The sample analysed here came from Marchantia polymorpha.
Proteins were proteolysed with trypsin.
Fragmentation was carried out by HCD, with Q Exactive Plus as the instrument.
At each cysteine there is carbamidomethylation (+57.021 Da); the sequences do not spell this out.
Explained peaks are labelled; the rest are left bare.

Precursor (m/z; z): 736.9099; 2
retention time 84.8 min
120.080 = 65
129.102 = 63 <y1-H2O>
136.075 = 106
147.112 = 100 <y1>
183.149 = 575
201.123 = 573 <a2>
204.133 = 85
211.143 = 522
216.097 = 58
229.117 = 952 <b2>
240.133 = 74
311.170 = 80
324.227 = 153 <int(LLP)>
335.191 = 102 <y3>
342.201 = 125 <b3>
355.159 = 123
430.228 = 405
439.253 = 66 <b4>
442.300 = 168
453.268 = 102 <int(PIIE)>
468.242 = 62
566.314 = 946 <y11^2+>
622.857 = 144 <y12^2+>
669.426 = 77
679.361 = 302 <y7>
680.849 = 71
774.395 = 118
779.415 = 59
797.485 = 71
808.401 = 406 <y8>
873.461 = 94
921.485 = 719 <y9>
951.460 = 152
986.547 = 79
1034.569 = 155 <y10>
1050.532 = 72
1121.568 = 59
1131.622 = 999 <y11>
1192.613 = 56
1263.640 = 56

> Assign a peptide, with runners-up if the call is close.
{"DLLPIIEGSTVSTK": 0.90}
Probable second peptide in the scan: LPAAAVGDMVMATVK (2+, m/z 737.39): 211.143 is b2 | 779.415 is y7 | 951.460 is y9 | 1050.532 is y10 | 1121.568 is y11 | 1263.640 is y13